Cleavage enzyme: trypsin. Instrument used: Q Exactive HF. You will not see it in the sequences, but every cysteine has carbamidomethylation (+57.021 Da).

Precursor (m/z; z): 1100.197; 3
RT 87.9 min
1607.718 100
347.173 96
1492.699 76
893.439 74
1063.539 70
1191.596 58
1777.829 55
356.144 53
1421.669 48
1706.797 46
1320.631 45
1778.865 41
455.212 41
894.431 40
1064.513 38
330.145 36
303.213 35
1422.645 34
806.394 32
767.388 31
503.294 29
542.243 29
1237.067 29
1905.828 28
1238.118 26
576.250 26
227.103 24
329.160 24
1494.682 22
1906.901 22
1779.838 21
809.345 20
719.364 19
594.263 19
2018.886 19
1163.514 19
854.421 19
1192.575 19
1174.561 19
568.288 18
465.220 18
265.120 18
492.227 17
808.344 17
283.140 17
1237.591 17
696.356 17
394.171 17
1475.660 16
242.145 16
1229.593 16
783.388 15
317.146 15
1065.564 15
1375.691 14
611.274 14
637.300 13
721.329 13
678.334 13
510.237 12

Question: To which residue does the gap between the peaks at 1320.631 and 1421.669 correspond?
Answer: The residue matching the gap of 101.038 is threonine (T), residue mass 101.048.

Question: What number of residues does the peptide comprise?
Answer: 30 residues long.

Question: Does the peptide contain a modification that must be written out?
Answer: No modifications to list.

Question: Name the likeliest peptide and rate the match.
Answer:
1. QAFYTQSPEEVLQAVDATEQGLSSSEAEKR (confidence 0.99)

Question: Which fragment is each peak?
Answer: 303.21 -> y2; 503.29 -> y4; 719.36 -> y6; 806.39 -> y7; 893.44 -> y8; 1063.54 -> y10; 1191.60 -> y11; 1320.63 -> y12; 1421.67 -> y13; 1492.70 -> y14; 1607.72 -> y15; 1706.80 -> y16; 1777.83 -> y17; 347.17 -> b3; 510.24 -> b4; 611.27 -> b5; 1174.56 -> y11-NH3; 1475.66 -> y14-NH3; 329.16 -> b3-H2O; 330.15 -> b3-NH3; 492.23 -> b4-H2O; 594.26 -> b5-NH3; 721.33 -> b6-H2O; 808.34 -> b7-H2O; 809.35 -> b7-NH3; 1163.51 -> b10-H2O; 227.10 -> internal PE; 317.15 -> internal TQS; 356.14 -> internal PEE; 455.21 -> internal PEEV; 696.36 -> internal PEEVLQ